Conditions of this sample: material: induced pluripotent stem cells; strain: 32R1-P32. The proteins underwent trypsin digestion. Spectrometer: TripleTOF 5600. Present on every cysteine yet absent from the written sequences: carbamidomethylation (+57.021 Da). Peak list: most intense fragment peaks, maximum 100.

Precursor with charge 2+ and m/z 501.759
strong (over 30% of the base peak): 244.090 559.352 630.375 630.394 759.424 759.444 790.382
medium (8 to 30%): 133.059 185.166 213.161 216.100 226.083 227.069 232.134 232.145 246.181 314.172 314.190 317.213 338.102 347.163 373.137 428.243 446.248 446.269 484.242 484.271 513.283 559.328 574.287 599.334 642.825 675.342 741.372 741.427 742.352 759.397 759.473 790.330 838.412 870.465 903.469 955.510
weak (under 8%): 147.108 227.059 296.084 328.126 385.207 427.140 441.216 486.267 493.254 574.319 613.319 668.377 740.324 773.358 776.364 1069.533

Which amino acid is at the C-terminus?
K (lysine).

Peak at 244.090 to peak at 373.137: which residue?
The gap is 129.047, which matches glutamate (E), residue mass 129.043.

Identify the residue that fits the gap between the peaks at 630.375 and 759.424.
Gap of 129.049 observed, consistent with residue mass 129.043 for glutamate (E).

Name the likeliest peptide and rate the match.
1) DQEALEAVK (99%)

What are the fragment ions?
216.100 a2
226.083 b2-H2O
227.069 b2-NH3
244.090 b2
246.181 y2
314.172 EAL internal
317.213 y3
373.137 b3
385.207 ALEA internal
427.140 b4-NH3
428.243 y4-H2O
446.269 y4
493.254 parent-NH3(2+)
559.352 y5
630.375 y6
740.324 b7-NH3
741.427 y7-H2O
759.424 y7
870.465 y8-NH3

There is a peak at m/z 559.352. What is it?
The peak at m/z 559.352 is y5: the last 5 residues (LEAVK), charge 1+.

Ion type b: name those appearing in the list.
b2 and b3.

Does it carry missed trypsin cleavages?
No, none.

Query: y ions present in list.
y2, y3, y4, y5, y6 and y7.